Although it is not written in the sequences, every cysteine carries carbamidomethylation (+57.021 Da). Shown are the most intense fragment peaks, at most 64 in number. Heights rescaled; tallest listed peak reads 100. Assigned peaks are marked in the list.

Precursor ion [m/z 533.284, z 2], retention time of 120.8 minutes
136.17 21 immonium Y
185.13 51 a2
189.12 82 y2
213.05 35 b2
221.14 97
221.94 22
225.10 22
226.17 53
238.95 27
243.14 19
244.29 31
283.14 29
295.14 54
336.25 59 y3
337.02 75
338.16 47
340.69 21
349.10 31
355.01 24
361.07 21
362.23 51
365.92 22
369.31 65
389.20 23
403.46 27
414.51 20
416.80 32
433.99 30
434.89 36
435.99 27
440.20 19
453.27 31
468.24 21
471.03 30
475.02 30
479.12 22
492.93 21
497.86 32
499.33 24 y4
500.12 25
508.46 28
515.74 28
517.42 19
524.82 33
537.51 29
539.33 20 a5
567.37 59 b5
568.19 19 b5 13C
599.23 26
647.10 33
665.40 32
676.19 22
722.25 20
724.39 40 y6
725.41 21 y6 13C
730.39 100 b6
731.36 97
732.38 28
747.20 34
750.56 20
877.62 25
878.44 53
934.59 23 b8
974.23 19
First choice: VIEPQYFGL [high]
PTMs: none
Calculated monoisotopic mass: 1064.5542 Da
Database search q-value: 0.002
Organism: Homo sapiens
Specificity: one end was not made by the enzyme
Residues whose order the peaks leave open: V1-I2, P4-Q5

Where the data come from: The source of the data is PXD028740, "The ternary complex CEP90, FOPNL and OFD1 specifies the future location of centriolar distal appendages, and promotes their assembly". Sample organism: Homo sapiens. The sample: strain: HEK293 Flp-In T-REx; material: centrosome-nucleus complexes; extract: streptavidin pull-down (BioID). Proteolysis was carried out with trypsin. MS/MS on Orbitrap Fusion, fragmentation by CID. Fragment tolerance: 0.5 m/z.